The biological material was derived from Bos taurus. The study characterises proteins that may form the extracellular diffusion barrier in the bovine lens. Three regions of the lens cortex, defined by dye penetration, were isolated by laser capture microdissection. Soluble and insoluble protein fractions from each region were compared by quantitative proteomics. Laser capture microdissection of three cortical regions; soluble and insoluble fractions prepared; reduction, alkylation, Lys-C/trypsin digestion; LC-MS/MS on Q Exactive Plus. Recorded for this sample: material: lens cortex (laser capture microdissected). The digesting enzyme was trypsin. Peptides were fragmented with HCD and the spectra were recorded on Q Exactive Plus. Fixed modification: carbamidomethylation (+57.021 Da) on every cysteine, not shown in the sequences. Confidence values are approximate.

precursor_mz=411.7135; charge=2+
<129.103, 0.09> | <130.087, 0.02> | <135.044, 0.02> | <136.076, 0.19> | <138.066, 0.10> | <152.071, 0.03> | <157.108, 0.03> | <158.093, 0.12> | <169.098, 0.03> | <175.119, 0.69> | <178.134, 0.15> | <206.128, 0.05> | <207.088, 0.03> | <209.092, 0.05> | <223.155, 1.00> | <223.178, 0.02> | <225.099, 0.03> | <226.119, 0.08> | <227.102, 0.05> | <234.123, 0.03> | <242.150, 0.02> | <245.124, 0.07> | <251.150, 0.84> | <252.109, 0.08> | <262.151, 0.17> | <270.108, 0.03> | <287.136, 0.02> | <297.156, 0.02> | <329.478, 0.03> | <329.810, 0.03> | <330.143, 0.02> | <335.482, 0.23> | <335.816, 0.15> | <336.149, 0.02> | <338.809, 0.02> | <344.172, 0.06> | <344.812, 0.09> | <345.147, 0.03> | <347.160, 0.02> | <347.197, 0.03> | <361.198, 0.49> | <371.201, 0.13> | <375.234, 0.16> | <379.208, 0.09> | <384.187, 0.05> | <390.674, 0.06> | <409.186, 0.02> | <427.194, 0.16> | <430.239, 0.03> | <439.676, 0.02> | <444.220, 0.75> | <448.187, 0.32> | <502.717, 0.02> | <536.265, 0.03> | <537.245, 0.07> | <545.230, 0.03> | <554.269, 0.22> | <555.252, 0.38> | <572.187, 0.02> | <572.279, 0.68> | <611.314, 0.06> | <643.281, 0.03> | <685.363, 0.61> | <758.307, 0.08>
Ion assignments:
157.108: y1-H2O
158.093: y1-NH3
175.119: y1
223.155: a2
226.119: internal QP
242.150: internal LQ
251.150: b2
270.108: internal PGD
330.143: y3-NH3
361.198: b3-H2O
379.208: b3
427.194: y4-NH3
444.220: y4
554.269: y5-H2O
555.252: y5-NH3
572.279: y5
685.363: y6
Interpretation: HLQPGDR
How sure: 0.99
Other candidates: none in contention
Modifications: none
Mass error: -2.4 ppm
Bonds covered: 4 of 6
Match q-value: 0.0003
Protein match: Sorbitol dehydrogenase (SORD, Q58D31)
Location: 84-90
Taxon: Bos taurus
Observed mass: 821.412 Da
Residues the ladder does not order: P4-D6